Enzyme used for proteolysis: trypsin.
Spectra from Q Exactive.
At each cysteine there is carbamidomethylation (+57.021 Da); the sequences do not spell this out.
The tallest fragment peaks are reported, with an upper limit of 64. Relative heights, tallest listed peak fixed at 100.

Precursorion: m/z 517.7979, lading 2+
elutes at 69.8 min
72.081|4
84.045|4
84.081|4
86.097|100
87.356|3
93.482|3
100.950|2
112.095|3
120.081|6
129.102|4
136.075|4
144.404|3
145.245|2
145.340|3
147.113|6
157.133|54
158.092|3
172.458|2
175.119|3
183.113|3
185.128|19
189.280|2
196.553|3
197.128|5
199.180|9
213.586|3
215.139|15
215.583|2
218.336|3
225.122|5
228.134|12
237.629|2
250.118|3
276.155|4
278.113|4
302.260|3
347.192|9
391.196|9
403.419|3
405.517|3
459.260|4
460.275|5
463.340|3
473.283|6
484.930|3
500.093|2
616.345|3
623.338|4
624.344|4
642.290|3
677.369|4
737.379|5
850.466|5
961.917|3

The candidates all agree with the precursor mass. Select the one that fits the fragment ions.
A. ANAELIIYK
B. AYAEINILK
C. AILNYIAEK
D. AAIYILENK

Which one? C, AILNYIAEK.

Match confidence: very strong, 99%
Ion assignments: imm(E-H2O) (84.045), imm(K-NH3) (84.081), imm(L/I) (86.097), y1-H2O (129.102), imm(Y) (136.075), y1 (147.113), a2 (157.133), b2 (185.128), internal LN (228.134), internal NY-CO (250.118), y2 (276.155), internal NY (278.113), y3 (347.192), internal LNY (391.196), y4 (460.275), y5 (623.338), y6 (737.379), y7 (850.466)